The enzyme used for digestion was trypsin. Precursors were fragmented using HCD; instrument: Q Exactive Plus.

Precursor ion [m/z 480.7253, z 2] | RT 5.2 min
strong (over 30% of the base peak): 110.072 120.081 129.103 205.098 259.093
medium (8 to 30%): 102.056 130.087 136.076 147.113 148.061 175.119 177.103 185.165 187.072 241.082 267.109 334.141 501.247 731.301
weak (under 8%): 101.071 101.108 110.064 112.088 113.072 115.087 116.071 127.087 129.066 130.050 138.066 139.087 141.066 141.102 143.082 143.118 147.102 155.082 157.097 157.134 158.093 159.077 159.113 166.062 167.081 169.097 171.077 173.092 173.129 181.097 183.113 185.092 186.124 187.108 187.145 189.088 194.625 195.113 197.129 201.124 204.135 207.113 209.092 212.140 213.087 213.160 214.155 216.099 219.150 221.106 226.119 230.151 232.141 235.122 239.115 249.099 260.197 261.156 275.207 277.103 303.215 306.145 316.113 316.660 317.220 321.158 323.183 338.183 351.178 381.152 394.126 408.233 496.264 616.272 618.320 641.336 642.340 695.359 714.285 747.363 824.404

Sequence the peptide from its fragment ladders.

The 2+ precursor at m/z 480.7253 corresponds to a neutral mass of 959.436 Da.

Take water plus a proton (19.018) as the start and read the y series from the C-terminus:
y1 175.119: +156.101 = R
y2 338.183: +163.064 = Y
y3 501.247: +163.064 = Y
y4 616.272: +115.025 = D
y5 731.301: +115.029 = D
Between the last y ion and the whole peptide (MH+): 229.14 = tentatively K + T, order unknown

Combined: [gap 229.14]DDYYR. These steps give only the mass of each gap.

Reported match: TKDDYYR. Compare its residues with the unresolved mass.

229.14 Da is TK, whose residues add up to 229.143.
Whole peptide: calculated 959.435 Da, measured 959.436.

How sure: 0.99
What each peak is: 175.12 is y1, 338.18 is y2, 501.25 is y3, 616.27 is y4, 731.30 is y5, 230.15 is b2, 158.09 is y1-17, 321.16 is y2-17, 212.14 is b2-18, 101.11 is K immonium, 112.09 is R-17 immonium, 136.08 is Y immonium